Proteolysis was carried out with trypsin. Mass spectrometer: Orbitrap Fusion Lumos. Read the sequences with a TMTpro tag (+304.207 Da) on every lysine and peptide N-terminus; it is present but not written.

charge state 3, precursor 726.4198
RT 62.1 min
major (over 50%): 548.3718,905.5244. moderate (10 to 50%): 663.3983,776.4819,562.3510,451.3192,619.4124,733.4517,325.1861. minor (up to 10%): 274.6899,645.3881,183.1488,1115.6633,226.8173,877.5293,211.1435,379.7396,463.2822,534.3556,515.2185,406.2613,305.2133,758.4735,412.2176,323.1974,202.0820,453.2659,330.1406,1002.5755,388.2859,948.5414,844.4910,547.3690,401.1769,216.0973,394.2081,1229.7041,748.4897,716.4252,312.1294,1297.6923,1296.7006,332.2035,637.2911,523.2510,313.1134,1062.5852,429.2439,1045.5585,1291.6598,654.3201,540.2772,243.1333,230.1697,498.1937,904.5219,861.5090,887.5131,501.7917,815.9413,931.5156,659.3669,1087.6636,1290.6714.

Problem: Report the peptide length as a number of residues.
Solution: Number of residues: 15.

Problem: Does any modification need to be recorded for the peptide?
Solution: No reportable modification.

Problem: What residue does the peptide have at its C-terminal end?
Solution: Lysine (K)

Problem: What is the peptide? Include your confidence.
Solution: TGVTLEPINSQNAPK
Certainty: firm

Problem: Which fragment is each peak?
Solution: y1 = 451.3192 | y2 = 548.3718 | y2^2 = 274.6899 | y3 = 619.4124 | y4 = 733.4517 | y5 = 861.5090 | y6 = 948.5414 | y7 = 1062.5852 | b1 = 406.2613 | b2 = 463.2822 | b3 = 562.3510 | b4 = 663.3983 | b5 = 776.4819 | b6 = 905.5244 | b7 = 1002.5755 | b8 = 1115.6633 | b9 = 1229.7041 | y4-NH3 = 716.4252 | y5-NH3 = 844.4910 | y6-NH3 = 931.5156 | y7-NH3 = 1045.5585 | b4-H2O = 645.3881 | b5-H2O = 758.4735 | b6-H2O = 887.5131 | a3 = 534.3556 | a5 = 748.4897 | a6 = 877.5293 | a8 = 1087.6636 | int. PI-CO = 183.1488 | int. NS = 202.0820 | int. PI = 211.1435 | int. SQ = 216.0973 | int. LE = 243.1333 | int. NSQ-H2O = 312.1294 | int. PIN = 325.1861 | int. NSQ = 330.1406 | int. SQNA = 401.1769 | int. PINS = 412.2176 | int. PINSQ = 540.2772 | int. PINSQN = 654.3201 | intact tag = 305.2133

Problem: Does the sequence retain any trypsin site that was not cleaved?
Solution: Missed sites: 0.